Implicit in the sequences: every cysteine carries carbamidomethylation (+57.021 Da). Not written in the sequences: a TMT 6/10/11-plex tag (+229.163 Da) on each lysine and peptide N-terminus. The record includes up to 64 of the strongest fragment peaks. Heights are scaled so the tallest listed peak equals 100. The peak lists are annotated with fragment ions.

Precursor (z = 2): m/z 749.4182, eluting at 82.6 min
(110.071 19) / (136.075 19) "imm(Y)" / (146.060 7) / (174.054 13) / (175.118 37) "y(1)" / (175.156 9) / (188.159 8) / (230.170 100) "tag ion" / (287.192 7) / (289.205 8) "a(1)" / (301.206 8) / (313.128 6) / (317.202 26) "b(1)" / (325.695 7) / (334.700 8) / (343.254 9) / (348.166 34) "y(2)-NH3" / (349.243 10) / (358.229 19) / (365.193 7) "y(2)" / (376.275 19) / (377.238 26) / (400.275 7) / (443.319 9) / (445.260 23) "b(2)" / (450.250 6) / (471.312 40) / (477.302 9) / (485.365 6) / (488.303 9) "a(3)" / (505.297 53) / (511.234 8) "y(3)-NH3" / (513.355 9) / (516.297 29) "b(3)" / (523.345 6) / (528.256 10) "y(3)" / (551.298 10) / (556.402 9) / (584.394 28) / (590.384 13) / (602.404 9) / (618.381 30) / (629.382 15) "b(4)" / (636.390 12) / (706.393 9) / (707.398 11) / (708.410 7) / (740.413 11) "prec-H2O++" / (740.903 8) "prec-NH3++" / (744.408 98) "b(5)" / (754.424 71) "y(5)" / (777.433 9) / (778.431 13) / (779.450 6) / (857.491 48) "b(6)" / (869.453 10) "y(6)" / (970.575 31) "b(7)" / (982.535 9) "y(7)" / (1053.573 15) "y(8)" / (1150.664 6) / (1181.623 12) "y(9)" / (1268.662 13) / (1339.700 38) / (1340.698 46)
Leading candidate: SQAIDLLYW(kyn)R
Match confidence: 90%
Not ruled out: none
Modifications: oxidation to kynurenine on W9; Molecular formula: C66[13C]4H109N16[15N]O19; Calculated monoisotopic mass: 1496.8190 Da; Share of listed intensity explained: 52%; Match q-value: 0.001; Order not shown by the fragments: none

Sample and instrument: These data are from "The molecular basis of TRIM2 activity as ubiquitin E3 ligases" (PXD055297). The study's record names Homo sapiens and Mus musculus. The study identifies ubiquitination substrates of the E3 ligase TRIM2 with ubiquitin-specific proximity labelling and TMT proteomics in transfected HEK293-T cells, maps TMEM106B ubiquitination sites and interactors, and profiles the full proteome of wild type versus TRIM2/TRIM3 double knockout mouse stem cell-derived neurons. The sample: method: TMT isobaric labelling, high pH reversed-phase fractionation, nanoLC-MS/MS DDA; fraction: fraction 3. The digesting enzyme was trypsin. Fragmentation = HCD.